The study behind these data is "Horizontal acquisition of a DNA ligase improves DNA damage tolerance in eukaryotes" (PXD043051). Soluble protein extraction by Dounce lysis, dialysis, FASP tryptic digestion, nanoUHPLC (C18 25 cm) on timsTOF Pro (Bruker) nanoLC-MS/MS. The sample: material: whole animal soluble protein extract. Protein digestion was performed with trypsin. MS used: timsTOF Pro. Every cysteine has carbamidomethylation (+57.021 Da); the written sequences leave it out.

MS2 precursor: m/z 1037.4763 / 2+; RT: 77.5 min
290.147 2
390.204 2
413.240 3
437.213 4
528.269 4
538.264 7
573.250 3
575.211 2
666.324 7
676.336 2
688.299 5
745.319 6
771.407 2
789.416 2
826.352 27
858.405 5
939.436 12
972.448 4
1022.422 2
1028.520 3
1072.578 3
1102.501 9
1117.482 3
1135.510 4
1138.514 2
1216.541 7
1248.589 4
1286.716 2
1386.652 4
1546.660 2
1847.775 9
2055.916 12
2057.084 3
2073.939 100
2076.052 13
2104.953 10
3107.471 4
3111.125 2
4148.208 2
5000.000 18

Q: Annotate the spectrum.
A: 290.147 is y2 +DR, 437.213 is y3 +F, 538.264 is y4 +T, 666.324 is y5 +Q, 826.352 is y6 +C, 939.436 is y7 +I, 1102.501 is y8 +Y, 1216.541 is y9 +N, 1386.652 is y11 +GL, 1847.775 is y15, 413.240 is b4, 528.269 is b5 +D, 688.299 is b6 +C, 745.319 is b7 +G, 858.405 is b8 +L, 972.448 is b9 +N, 1135.510 is b10 +Y, 1248.589 is b11 +I, 2073.939 is p

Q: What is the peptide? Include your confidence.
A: ILADDCGLNYICQTFDR
Est. probability: 99%

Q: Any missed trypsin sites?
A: No missed cleavages.

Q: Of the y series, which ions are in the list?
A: y2, y3, y4, y5, y6, y7, y8, y9, y11 and y15.

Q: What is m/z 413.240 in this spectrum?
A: m/z 413.240 represents b4, namely the first 4 residues (ILAD), charge 1+.